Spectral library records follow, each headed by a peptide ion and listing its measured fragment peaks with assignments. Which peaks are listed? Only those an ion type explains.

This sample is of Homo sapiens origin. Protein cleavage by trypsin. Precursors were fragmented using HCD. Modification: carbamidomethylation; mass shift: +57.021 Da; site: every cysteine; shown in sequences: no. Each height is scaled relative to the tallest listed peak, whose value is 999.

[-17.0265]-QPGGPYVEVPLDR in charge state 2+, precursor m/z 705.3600
101.07 85 immonium Q
102.06 157 immonium E
136.08 449 immonium Y
155.08 165 int(PG)
175.12 786 y1
197.13 79 int(VP)
201.12 68 int(VE-CO)
209.09 195 b2
212.10 169 int(PGG)
229.12 69 int(VE)
233.13 698 int(PY-CO)
238.12 170 a3
261.12 198 int(PY)
290.15 80 y2
295.14 304 a4
318.15 60 int(GPY)
323.14 755 b4
392.19 208 a5
420.19 275 b5
483.26 155 y4-NH3
500.29 999 y4
555.26 616 a6
583.25 268 b6
599.35 510 y5
710.38 69 y6-H2O
728.40 737 y6
827.47 740 y7
990.52 209 y8
1087.58 70 y9
Estimated confidence: confident, 99%

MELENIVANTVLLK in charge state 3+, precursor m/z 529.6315
129.10 183 y1-H2O
130.09 80 y1-NH3
147.11 170 y1
186.09 55 int(AN)
215.14 67 int(EL-CO)
233.10 85 a2
243.13 91 int(EL)
260.20 73 y2
261.09 307 b2
269.12 152 int(ANT-H2O)
287.13 56 int(ANT)
357.18 276 int(LEN)
373.28 228 y3
374.17 174 b3
386.20 41 int(VANT)
472.35 89 y4
503.22 83 b4
573.39 92 y5
600.24 175 b5-NH3
617.26 281 b5
670.42 76 y6-NH3
687.44 327 y6
713.31 152 b6-NH3
730.34 379 b6
741.46 62 y7-NH3
758.48 999 y7
857.54 154 y8
Estimated confidence: fairly confident, 95%

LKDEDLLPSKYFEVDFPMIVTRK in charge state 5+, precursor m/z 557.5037
120.08 314 immonium F
129.10 193 y1-H2O
157.10 41 int(PS-CO)
185.09 43 int(PS)
201.11 96 int(PM-CO)
201.13 44 int(VT)
216.14 68 int(SK)
229.10 109 int(PM)
242.19 40 b2
245.08 43 int(DE)
277.12 45 int(FE)
313.19 99 int(PSK)
357.22 49 b3
360.11 175 int(DED)
404.27 146 y3
422.76 475 y7^2
473.19 138 int(DEDL)
476.26 75 int(PSKY)
486.26 66 b4
496.30 172 y8^2
503.34 436 y4
553.81 52 y9^2
583.28 103 b5-H2O
601.29 349 b5
616.42 488 y5
623.33 49 int(PSKYF)
653.02 288 y16^3
686.38 68 a6
696.36 139 b6-H2O
714.37 999 b6
741.40 56 y12^2
747.46 349 y6
752.37 111 int(PSKYFE)
822.93 83 y13^2
827.47 87 b7
844.52 723 y7
886.98 43 y14^2
930.49 60 y15^2
991.58 80 y8
1106.61 88 y9
Estimated confidence: confident, 99%